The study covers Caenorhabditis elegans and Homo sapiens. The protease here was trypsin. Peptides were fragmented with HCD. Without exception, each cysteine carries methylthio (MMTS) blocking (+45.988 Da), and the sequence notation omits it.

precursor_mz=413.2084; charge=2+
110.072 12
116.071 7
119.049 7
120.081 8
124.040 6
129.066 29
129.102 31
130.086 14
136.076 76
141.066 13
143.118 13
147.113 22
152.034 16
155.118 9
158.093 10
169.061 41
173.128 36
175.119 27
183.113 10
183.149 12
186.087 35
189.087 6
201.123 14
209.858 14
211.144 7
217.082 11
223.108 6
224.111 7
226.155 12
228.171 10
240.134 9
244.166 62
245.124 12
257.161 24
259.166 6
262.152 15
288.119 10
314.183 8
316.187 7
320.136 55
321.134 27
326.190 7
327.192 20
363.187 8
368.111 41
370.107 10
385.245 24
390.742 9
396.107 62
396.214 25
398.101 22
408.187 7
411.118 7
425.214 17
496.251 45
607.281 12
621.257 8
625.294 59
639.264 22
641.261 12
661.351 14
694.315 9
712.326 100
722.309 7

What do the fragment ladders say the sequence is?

Taking the precursor at m/z 413.2084 with its charge of 2+, we get a neutral mass of 824.402 Da.

y ladder (C-terminus first), start = water + proton (19.018):
y1 175.119: +156.101 = R
y2 262.152: +87.033 = S
y3 425.214: +163.062 = Y
y4 496.251: +71.037 = A
y5 625.294: +129.043 = E
y6 712.326: +87.032 = S
Subtracting the last y ion from MH+: 113.08 = L/I

Match: LSEAYSR, calculated mass 824.403 Da. Note that the steps do not separate L from I.

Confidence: 99%
Assignments:
712.326 → y6
136.076 → imm(Y)
625.294 → y5
496.251 → y4
173.128 → a2
175.119 → y1
425.214 → y3
262.152 → y2
201.123 → b2
245.124 → y2-NH3
607.281 → y5-H2O
158.093 → y1-NH3
288.119 → internal-SEA
183.113 → b2-H2O
694.315 → y6-H2O
408.187 → y3-NH3